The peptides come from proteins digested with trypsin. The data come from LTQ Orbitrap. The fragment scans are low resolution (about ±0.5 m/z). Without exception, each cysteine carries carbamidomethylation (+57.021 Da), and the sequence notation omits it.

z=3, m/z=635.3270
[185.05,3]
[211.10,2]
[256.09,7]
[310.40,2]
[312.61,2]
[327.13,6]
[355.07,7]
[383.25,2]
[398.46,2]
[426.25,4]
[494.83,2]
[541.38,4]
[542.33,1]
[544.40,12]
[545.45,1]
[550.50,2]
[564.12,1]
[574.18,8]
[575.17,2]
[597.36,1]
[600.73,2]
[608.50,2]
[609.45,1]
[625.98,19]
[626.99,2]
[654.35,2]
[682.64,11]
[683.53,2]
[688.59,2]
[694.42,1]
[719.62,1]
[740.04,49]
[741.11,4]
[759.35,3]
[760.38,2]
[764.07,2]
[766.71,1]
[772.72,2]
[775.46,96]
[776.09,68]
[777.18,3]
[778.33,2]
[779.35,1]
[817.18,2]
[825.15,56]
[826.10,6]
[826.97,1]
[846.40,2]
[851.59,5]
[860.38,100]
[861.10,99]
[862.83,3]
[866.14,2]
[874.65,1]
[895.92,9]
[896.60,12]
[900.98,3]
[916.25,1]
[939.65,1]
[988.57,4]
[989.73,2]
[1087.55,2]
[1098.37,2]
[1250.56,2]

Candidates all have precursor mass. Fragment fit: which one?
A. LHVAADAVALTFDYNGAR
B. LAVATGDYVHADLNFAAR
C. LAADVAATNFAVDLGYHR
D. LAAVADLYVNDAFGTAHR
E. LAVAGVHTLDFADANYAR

LAAVADLYVNDAFGTAHR, choice D. b and y ions that find a matching peak: 6 for A, 6 for B, 10 for C, 25 for D and 6 for E.

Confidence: 99%
Assigned peaks:
| m/z | ion |
|---|---|
| 759.35 | y7 |
| 988.57 | y9 |
| 1087.55 | y10 |
| 544.40 | y10^2 |
| 1250.56 | y11 |
| 625.98 | y11^2 |
| 740.04 | y13^2 |
| 775.46 | y14^2 |
| 825.15 | y15^2 |
| 550.50 | y15^3 |
| 860.38 | y16^2 |
| 895.92 | y17^2 |
| 185.05 | b2 |
| 256.09 | b3 |
| 355.07 | b4 |
| 426.25 | b5 |
| 851.59 | y16-H2O^2 |
| 682.64 | y12^2 or b13^2 |
| 760.38 | y7 isotope |
| 989.73 | y9 isotope |